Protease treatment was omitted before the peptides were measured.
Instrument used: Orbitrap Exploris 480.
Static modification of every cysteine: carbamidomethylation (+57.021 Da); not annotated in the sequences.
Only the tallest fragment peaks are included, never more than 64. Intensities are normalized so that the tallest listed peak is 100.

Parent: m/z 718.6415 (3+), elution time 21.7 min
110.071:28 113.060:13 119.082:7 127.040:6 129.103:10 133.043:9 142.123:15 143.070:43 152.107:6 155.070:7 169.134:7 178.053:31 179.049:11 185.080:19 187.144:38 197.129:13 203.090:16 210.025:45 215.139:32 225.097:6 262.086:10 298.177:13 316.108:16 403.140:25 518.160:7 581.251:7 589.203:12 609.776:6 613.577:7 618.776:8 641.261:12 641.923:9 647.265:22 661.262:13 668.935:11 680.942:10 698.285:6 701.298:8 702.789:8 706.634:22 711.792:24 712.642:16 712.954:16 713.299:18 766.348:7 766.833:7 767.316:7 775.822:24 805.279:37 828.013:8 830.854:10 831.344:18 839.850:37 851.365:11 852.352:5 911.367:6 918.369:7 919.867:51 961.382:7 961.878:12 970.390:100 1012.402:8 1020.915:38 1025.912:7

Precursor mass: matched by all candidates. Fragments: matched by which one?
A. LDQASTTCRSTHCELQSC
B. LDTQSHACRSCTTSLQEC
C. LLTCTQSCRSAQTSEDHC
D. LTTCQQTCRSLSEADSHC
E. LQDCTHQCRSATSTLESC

LTTCQQTCRSLSEADSHC (D).

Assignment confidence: high, 99%
Assignments:
970.390  y16^2
919.867  y15^2
187.144  a2
1020.915  y17^2
805.279  y7
839.850  y14^2
215.139  b2
110.071  imm(H)
403.140  y3
775.822  y13^2
711.792  y12^2
647.265  y16^3
831.344  y14-NH3^2
712.642  parent-H2O^3
316.108  y2
298.177  b3-H2O
661.262  y11^2
197.129  b2-H2O
961.878  y16-NH3^2
589.203  y5
179.049  y1
680.942  y17^3
262.086  internal-TC
133.043  imm(C(cam))
702.789  y12-H2O^2
1012.402  y17-NH3^2
618.776  b10^2
613.577  y15^3
918.369  y8
961.382  y16-H2O^2
581.251  y10^2
609.776  b10-H2O^2
225.097  internal-SH